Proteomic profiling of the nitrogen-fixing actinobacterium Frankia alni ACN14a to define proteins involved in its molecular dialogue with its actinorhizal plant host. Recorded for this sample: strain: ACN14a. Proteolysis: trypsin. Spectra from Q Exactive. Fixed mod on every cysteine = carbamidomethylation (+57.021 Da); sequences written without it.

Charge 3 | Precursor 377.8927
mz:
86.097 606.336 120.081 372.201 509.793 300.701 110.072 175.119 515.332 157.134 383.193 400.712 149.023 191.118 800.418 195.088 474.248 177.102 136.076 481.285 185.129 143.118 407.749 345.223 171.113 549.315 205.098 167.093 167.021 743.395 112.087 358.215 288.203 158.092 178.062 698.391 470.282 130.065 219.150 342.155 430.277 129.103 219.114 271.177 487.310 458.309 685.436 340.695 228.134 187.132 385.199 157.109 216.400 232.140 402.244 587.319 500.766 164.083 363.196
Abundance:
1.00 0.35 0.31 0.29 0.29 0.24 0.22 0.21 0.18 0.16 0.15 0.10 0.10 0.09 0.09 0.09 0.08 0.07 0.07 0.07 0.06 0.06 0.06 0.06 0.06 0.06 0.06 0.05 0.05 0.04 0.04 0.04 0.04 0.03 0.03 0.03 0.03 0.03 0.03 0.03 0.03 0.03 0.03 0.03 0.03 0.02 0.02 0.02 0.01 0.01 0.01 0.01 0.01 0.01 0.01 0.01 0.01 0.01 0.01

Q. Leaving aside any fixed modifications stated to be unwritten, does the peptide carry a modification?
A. No, none to report.

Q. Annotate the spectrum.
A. 175.119 [y(1) +R], 487.310 [y(4) +GVR], 300.701 [y(5)++ +I], 358.215 [y(6)++ +D], 407.749 [y(7)++ +V], 481.285 [y(8)++ +F], 509.793 [y(9)++ +G], 171.113 [b(2) +LG], 157.109 [y(1)-H2O], 158.092 [y(1)-NH3], 470.282 [y(4)-NH3], 698.391 [y(6)-NH3], 143.118 [a(2)], 177.102 [internal GF-CO], 205.098 [internal GF], 86.097 [imm(L/I)], 112.087 [imm(R-NH3)], 120.081 [imm(F)]

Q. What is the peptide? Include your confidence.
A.
* LGFVDIGVRR	99%
Probable second peptide in the scan: AGLGLLGR (2+, m/z 378.74): 232.140 [y(2)], 345.223 [y(3)], 458.309 [y(4)], 515.332 [y(5)], 685.436 [y(7)]